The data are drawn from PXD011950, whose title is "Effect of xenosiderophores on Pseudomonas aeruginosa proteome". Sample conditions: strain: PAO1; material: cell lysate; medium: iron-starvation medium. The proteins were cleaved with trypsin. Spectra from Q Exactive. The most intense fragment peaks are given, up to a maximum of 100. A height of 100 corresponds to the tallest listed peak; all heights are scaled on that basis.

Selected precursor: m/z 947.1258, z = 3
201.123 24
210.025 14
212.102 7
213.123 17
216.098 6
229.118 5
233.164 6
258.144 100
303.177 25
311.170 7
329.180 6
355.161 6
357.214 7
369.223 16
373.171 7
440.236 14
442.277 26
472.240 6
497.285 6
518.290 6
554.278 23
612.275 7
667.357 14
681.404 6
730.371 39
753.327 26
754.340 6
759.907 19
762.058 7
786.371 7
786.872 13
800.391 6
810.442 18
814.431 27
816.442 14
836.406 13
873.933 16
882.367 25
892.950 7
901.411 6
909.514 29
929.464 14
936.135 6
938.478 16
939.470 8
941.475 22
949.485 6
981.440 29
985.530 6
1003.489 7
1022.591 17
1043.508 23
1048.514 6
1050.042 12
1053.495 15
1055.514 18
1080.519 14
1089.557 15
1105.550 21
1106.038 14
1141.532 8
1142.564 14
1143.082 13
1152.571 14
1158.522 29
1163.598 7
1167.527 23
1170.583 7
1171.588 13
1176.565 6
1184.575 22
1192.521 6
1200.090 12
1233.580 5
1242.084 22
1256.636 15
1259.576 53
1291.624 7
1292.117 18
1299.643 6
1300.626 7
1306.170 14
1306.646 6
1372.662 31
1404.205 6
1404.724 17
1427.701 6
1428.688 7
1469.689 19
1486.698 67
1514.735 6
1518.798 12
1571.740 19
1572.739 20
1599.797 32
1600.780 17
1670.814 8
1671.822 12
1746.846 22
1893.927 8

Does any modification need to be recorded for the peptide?
Modifications to report: none.

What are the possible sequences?
TGVVDSATSQFFINLTDNDFLNHGAR (prob. 99%)

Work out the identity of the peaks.
internal SQ = 216.098, b3 = 258.144, y3 = 303.177, internal NLT-H2O = 311.170, internal NLT = 329.180, b4 = 357.214, internal VDSA = 373.171, y4 = 440.236, b5 = 472.240, y5 = 554.278, y6 = 667.357, y14++ = 800.391, y7 = 814.431, y15++ = 873.933, y8 = 929.464, y16-H2O++ = 938.478, y9 = 1043.508, y19++ = 1105.550, y10 = 1158.522, y21++ = 1184.575, y22-NH3++ = 1233.580, y22++ = 1242.084, y11 = 1259.576, y23++ = 1291.624, y23++ iso1 = 1292.117, y12 = 1372.662, y13-NH3 = 1469.689, y13 = 1486.698, y14 = 1599.797, y15 = 1746.846, y16 = 1893.927

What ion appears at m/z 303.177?
Peak m/z 303.177 -> y3: the last 3 residues (GAR), charge 1+.

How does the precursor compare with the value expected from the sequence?
Theoretical m/z 947.1264; mass error -0.6 ppm.

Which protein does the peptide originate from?
Peptidyl-prolyl cis-trans isomerase A (ppiA, Q59641), residues 115 to 140.